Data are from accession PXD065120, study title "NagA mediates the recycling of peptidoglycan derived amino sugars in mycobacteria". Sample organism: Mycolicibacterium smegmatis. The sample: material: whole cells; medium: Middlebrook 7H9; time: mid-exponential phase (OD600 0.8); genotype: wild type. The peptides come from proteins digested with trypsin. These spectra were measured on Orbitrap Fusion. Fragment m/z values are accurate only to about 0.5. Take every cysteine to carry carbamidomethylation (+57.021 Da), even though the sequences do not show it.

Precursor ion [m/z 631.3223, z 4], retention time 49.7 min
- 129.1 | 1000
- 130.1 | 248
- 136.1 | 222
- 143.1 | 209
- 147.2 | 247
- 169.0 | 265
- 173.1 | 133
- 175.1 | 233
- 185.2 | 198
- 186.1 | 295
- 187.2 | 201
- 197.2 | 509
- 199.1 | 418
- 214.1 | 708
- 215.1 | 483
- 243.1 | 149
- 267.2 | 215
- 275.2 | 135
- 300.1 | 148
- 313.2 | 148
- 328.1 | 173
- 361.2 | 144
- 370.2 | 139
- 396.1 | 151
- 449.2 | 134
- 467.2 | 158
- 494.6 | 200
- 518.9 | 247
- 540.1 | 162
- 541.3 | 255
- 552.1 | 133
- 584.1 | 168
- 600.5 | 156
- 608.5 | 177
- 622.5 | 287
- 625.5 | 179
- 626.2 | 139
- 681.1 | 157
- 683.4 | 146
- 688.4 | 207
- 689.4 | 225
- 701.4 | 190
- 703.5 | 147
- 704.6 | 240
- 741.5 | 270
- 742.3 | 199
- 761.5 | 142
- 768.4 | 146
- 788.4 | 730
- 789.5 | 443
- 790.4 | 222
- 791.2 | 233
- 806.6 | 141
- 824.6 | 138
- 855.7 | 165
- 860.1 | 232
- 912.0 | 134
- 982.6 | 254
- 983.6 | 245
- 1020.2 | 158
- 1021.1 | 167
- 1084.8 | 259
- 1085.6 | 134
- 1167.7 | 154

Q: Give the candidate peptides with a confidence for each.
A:
1. KIIEDTLVEHELNYHFHEGAK	99%

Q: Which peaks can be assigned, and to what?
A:
mz,ion
147.2,y1 +K
275.2,y3 +GA
541.3,y5 +HE
688.4,y6 +F
449.2,y11^3+
741.5,y12^2+ +H
855.7,y14^2+ +VE
912.0,y15^2+ +L
1020.2,y17^2+ +DT
1084.8,y18^2+ +E
300.1,b5^2+
129.1,y1-H2O
467.2,b4-NH3
683.4,b6-NH3
214.1,a2
608.5,y10^2+ or y15^3+
136.1,imm Y